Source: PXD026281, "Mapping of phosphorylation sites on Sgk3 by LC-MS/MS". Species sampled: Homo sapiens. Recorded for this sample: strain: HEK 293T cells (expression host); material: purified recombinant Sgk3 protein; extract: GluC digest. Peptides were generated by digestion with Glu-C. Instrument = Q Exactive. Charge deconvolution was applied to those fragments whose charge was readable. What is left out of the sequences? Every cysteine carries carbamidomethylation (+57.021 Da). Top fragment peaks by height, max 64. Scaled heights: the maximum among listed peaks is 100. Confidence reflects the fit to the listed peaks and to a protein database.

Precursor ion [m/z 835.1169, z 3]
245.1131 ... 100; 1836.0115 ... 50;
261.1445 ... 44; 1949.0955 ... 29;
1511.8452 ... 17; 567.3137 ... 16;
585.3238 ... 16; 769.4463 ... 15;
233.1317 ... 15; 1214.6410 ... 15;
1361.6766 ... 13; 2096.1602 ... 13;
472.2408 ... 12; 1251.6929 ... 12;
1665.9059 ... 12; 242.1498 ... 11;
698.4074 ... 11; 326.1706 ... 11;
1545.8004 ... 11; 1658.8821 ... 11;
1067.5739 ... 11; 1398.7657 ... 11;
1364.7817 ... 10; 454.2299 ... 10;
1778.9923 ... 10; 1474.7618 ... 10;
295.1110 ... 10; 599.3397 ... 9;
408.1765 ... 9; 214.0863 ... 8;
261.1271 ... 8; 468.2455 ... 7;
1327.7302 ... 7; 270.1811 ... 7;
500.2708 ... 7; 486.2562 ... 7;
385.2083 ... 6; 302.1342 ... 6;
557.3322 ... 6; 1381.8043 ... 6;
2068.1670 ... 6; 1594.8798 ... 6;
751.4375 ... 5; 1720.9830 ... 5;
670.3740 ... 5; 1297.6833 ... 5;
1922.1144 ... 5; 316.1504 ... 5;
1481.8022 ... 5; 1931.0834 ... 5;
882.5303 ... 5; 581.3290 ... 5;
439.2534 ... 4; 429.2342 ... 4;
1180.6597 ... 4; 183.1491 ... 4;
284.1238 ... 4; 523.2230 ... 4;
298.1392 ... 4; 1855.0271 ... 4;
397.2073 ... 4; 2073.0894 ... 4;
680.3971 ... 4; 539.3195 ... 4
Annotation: 261.1445 = y2 +IE | 408.1765 = y3 +M[+15.9949] | 270.1811 = b3 +AVV | 385.2083 = b4 +D | 472.2408 = b5 +S | 585.3238 = b6 +I | 698.4074 = b7 +L | 769.4463 = b8 +A | 882.5303 = b9 +I | 1381.8043 = b13 | 1720.9830 = b16 +EPI | 1836.0115 = b17 +D | 1949.0955 = b18 +L | 2096.1602 = b19 +F | 1855.0271 = y16-CH4SO | 454.2299 = b5-H2O | 567.3137 = b6-H2O | 680.3971 = b7-H2O | 751.4375 = b8-H2O | 1364.7817 = b13-NH3 | 1931.0834 = b18-H2O | 557.3322 = a6 | 2068.1670 = a19 | 284.1238 = int. VDS-H2O | 298.1392 = int. DSI-H2O | 302.1342 = int. VDS | 316.1504 = int. DSI | 326.1706 = int. PID | 429.2342 = int. DSIL | 439.2534 = int. PIDL | 523.2230 = int. DLFM[+15.9949]
Proposed peptides: {"AVVDSILAIKKQDEPIDLFM[+15.9949]IE": 0.99}
Precursor mass error: -0.1 ppm | Backbone bonds with an ion: 13 of 21 | Species: Homo sapiens | Measured neutral mass: 2502.329 Da | Order not fixed by the main ion series: A1-V3, K10-D13, E14-I16, I21-E22